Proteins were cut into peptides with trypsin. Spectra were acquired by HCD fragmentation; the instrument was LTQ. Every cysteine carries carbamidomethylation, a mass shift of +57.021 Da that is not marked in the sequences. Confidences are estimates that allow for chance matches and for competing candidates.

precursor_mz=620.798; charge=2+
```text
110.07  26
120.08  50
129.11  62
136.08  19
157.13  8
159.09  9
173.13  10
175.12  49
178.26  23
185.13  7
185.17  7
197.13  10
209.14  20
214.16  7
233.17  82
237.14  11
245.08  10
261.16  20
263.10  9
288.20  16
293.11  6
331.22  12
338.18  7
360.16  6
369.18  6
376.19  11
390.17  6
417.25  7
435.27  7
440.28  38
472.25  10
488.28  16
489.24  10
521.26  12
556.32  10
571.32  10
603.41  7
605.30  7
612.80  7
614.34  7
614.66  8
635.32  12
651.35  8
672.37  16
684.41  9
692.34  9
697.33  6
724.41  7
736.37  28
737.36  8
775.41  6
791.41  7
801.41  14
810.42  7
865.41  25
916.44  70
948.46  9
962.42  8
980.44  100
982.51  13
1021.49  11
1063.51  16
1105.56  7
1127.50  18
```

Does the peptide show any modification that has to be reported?
Yes, record oxidation on M6.

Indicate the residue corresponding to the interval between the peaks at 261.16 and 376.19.
The gap comes to 115.03. The residue that fits is aspartate (D), residue mass 115.03.

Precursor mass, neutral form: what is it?
First m/z − 1.00728, then × 2: 1239.581 Da.

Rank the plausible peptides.
LFDETM[Oxidation]AELR
ID confidence: near certain
Other contenders: none

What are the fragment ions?
120.08,immonium F
175.12,y1
233.17,a2
245.08,int DE
261.16,b2
263.10,int FD
288.20,y2
376.19,b3
417.25,y3
488.28,y4
571.32,y5-CH4SO
635.32,y5
672.37,y6-CH4SO
736.37,y6
801.41,y7-CH4SO
865.41,y7
916.44,y8-CH4SO
962.42,y8-H2O
980.44,y8
1063.51,y9-CH4SO
1127.50,y9

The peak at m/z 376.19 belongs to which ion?
The ion at m/z 376.19 is b3, corresponding to the first 3 residues (LFD), charge 1+.

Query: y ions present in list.
y1, y2, y3, y4, y5, y6, y7, y8 and y9.